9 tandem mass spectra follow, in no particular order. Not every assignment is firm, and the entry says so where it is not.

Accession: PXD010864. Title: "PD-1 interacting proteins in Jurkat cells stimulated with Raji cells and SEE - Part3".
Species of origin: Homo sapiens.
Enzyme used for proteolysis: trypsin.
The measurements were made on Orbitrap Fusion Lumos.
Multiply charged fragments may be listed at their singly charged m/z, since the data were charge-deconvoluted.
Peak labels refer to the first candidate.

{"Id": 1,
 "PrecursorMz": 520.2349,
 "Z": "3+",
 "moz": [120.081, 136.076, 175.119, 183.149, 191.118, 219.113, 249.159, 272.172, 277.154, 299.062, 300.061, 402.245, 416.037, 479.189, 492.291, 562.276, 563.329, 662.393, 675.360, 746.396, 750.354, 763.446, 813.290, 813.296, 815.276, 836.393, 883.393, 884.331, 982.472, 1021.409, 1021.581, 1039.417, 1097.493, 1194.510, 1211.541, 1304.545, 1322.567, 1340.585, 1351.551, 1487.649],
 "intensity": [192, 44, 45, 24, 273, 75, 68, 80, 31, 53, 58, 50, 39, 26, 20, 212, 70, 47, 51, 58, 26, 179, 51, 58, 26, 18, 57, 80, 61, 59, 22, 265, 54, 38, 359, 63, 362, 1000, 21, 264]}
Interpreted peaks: nothing assigned
Rank 1: none found

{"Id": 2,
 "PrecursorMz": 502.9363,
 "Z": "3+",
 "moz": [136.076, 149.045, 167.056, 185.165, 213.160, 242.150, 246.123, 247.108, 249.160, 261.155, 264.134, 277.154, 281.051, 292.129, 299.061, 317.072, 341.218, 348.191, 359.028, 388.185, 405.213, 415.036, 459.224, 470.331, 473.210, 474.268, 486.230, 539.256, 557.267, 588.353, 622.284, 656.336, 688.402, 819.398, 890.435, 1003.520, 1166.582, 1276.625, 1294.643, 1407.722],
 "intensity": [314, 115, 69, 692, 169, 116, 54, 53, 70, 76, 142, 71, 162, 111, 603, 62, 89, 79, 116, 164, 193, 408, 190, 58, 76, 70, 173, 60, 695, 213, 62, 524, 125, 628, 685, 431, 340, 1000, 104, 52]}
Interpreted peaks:
* 486.230 = y4
* 557.267 = y5 +A
* 656.336 = y6 +V
* 819.398 = y7 +Y
* 890.435 = y8 +A
* 1003.520 = y9 +L
* 1166.582 = y10 +Y
* 1294.643 = y11 +Q
* 1407.722 = y12 +I
* 213.160 = b2 +VI
* 341.218 = b3 +Q
* 688.402 = b6 +YLA
* 539.256 = y5-H2O
* 1276.625 = y11-H2O
* 185.165 = a2
* 242.150 = int. IQ
* 249.160 = int. YL-CO
* 264.134 = int. QY-CO
* 277.154 = int. YL
* 292.129 = int. QY
* 348.191 = int. YLA
* 405.213 = int. IQY
* 136.076 = imm Y
Rank 1: VIQYLAYVASS(fo)HK
Reliability: low, 45%
Lower-ranked matches: VIQYLAYVAS(fo)SHK [low, 45%]
Source protein: Myosin-9 (MYH9, P35579)

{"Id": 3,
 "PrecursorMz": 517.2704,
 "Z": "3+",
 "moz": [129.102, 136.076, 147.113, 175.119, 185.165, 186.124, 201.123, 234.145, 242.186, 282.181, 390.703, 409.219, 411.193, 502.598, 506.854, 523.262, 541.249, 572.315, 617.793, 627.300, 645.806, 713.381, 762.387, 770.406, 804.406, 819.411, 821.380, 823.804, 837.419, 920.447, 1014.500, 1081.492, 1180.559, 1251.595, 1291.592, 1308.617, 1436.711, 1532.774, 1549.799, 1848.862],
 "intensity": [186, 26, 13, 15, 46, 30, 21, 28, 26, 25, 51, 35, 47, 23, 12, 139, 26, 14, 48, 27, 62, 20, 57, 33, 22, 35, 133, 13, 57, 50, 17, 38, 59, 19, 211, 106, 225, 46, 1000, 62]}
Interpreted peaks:
* 175.119 = y1 +R
* 409.219 = y3 +SF
* 523.262 = y4 +N
* 837.419 = y6 +EK(cam)
* 1081.492 = y8 +ED
* 541.249 = y8^2
* 1180.559 = y9 +V
* 1308.617 = y10 +Q
* 1436.711 = y11 +K
* 242.186 = b2 +LK
* 713.381 = b6
* 819.411 = y6-H2O
* 1291.592 = y10-NH3
* 645.806 = y10-H2O^2
* 1549.799 = precursor
Rank 1: LKQVEDEK(cam)NSFR
Reliability: very low, 30%
Lower-ranked matches: LKQVEDE(cam)KNSFR [very low, 25%]; LKQVED(cam)EKNSFR [very low, 10%]; LKQVE(cam)DEKNSFR [very low, 10%]

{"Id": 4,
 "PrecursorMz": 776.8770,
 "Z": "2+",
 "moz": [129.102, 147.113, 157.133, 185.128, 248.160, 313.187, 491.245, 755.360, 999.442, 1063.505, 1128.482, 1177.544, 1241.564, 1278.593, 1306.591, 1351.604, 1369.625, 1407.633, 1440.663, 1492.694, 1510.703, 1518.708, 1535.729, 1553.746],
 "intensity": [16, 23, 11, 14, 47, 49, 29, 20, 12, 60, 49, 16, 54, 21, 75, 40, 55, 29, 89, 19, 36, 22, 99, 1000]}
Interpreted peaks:
* 147.113 = y1 +K
* 248.160 = y2 +T
* 491.245 = y4 +NE
* 185.128 = b2 +IA
* 313.187 = b3 +Q
* 129.102 = y1-H2O
* 1351.604 = y11-NH3
* 157.133 = a2
Rank 1: IAQLEEQLDNETK with a sodium ion in place of a proton (+21.982 Da); the site is not settled
Reliability: low, 40%

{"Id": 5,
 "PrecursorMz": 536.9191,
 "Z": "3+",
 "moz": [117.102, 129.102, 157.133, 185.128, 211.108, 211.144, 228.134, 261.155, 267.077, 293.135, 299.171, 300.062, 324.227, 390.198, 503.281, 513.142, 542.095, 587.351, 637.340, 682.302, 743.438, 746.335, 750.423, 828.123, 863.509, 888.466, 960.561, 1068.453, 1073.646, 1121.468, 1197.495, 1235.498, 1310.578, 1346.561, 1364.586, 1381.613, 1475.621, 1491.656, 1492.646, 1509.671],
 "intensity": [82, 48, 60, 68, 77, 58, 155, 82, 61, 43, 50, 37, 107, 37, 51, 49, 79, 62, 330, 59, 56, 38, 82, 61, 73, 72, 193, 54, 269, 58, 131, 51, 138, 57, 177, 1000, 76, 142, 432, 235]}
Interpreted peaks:
* 261.155 = y2 +NK
* 390.198 = y3 +E
* 503.281 = y4 +L
* 1068.453 = y9
* 1197.495 = y10 +E
* 1310.578 = y11 +L
* 1381.613 = y12 +A
* 1509.671 = y13 +Q
* 228.134 = b2 +VQ
* 299.171 = b3 +A
* 129.102 = y1-H2O
* 1364.586 = y12-NH3
* 682.302 = y12-H2O^2
* 1491.656 = y13-H2O
* 1492.646 = y13-NH3
* 211.108 = b2-NH3
* 746.335 = b7-NH3
* 157.133 = int. AL-CO
* 185.128 = int. AL
Rank 1: VQALEEANNDLENK plus a sodium ion in place of a proton (+21.982 Da), site not determined
Reliability: fairly high, 90%
Source protein: Keratin, type I cytoskeletal 9 (KRT9, P35527)

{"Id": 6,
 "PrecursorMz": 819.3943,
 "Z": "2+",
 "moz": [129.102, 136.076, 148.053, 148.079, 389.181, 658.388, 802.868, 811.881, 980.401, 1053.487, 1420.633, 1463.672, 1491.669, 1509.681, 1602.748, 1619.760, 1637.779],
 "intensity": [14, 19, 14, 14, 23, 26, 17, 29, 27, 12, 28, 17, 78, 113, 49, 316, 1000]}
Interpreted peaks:
* 658.388 = y6
* 1053.487 = y9 +LED(ca)
* 980.401 = b8
* 1420.633 = b12
* 1491.669 = b13 +A
* 129.102 = y1-H2O
* 1463.672 = a13
* 1637.779 = precursor
Rank 1: NKLNDLEDALQQAK plus a calcium ion in place of two protons (+37.947 Da), site not determined
Reliability: low, 40%

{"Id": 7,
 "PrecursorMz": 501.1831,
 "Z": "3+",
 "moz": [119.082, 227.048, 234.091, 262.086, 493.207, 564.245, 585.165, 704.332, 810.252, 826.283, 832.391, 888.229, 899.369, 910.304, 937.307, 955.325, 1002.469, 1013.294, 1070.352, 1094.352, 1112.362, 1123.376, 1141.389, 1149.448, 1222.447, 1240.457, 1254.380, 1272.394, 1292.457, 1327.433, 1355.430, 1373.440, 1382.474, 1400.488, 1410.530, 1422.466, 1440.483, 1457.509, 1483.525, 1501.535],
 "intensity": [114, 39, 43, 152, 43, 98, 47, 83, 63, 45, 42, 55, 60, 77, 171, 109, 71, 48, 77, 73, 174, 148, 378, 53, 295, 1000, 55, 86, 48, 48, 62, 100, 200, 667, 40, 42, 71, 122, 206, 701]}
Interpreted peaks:
* 493.207 = y4
* 564.245 = y5 +A
* 1070.352 = y9
* 1141.389 = y10 +A
* 1240.457 = y11 +V
* 1400.488 = y12 +C(cam)
* 262.086 = b2 +TC(cam)
* 585.165 = b5 +VAD(ca)
* 1355.430 = b12
* 899.369 = y8-H2O
* 1123.376 = y10-H2O
* 1222.447 = y11-H2O
* 1382.474 = y12-H2O
* 234.091 = a2
* 1327.433 = a12
* 1501.535 = precursor
Rank 1: TC(cam)VADESHAGC(cam)EK with a calcium ion in place of two protons (+37.947 Da); the site is not settled
Reliability: fairly high, 90%
Source protein: Albumin (ALB, P02769)

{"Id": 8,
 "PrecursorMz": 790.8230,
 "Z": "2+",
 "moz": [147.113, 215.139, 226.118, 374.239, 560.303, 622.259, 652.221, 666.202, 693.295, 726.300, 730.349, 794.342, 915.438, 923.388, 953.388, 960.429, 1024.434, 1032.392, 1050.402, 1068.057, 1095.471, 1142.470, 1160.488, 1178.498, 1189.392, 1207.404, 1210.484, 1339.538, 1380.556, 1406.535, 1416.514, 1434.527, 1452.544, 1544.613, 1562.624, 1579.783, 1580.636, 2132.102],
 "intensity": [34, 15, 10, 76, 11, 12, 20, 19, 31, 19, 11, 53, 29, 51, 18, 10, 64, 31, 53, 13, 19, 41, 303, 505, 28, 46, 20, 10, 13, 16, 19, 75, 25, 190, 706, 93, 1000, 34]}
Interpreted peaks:
* 147.113 = y1 +K
* 374.239 = y4 +GGL
* 560.303 = y6 +AD
* 953.388 = y9 +PE(ca)E
* 1178.498 = y11 +PQ
* 1380.556 = y13 +SD
* 726.300 = y14^2 +A
* 1207.404 = b11
* 1434.527 = b14 +GGL
* 1160.488 = y11-H2O
* 1189.392 = b11-H2O
* 1416.514 = b14-H2O
* 1406.535 = a14
* 1580.636 = precursor
Rank 1: EASDPQPEEADGGLK + a calcium ion in place of two protons (+37.947 Da) (site open)
Reliability: fairly high, 90%
Source protein: F-actin-capping protein subunit alpha-1 (CAPZA1, P52907)

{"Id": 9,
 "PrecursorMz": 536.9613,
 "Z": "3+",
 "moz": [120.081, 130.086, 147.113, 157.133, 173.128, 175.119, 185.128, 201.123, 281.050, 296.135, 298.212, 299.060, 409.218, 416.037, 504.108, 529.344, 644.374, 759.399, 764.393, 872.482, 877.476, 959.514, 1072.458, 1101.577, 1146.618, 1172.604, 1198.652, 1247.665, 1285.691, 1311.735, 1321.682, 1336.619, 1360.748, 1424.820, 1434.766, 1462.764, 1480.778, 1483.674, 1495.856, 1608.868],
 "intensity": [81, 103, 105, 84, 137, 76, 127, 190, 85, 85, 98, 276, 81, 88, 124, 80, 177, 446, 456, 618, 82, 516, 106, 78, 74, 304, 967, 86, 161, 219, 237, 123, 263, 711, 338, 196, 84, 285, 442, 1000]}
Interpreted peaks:
* 175.119 = y1 +R
* 764.393 = y6
* 877.476 = y7 +L
* 1101.577 = y9 +SH
* 1172.604 = y10 +A
* 1285.691 = y11 +I
* 1321.682 = b12
* 1434.766 = b13 +L
* 1608.868 = precursor
Rank 1: Q(-nh3)VLIASHLPSYELR
Reliability: low, 60%